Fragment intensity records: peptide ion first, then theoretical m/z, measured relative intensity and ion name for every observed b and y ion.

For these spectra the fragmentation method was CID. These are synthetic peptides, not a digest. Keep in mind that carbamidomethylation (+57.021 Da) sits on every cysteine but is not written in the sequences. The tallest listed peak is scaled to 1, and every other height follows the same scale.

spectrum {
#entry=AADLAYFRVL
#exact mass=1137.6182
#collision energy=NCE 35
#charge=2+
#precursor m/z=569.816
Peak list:
'231.17' '0.14' y2+
'258.11' '0.13' b3+
'371.19' '0.18' b4+
'384.72' '0.01' y6++
'387.27' '0.19' y3+
'441.27' '0.08' y7++
'442.23' '0.62' b5+
'454.73' '0.45' b8++
'498.78' '0.23' y8++
'504.27' '0.99' b9++
'534.34' '0.56' y4+
'605.29' '0.32' b6+
'697.40' '1.00' y5+
'752.36' '0.14' b7+
'768.44' '0.48' y6+
'881.52' '0.06' y7+
'908.46' '0.46' b8+
'996.55' '0.06' y8+
'1007.53' '0.35' b9+
}

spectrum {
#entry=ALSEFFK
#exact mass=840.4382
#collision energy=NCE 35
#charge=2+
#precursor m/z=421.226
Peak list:
'185.13' '0.27' b2+
'272.16' '0.02' b3+
'294.18' '0.01' y2+
'385.71' '0.02' y6++
'441.25' '0.02' y3+
'570.29' '0.03' y4+
'657.32' '1.00' y5+
'695.34' '0.02' b6+
'770.41' '0.01' y6+
}

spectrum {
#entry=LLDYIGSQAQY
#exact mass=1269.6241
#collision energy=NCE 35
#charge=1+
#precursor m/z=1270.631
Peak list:
'381.18' '0.01' y3+
'505.27' '0.08' b4+
'509.24' '0.04' y4+
'596.27' '0.07' y5+
'618.35' '0.11' b5+
'653.29' '0.19' y6+
'675.37' '0.08' b6+
'762.40' '0.10' b7+
'766.37' '0.17' y7+
'890.46' '0.52' b8+
'929.44' '0.12' y8+
'961.50' '0.77' b9+
'1044.46' '0.11' y9+
'1089.56' '1.00' b10+
'1157.55' '0.02' y10+
}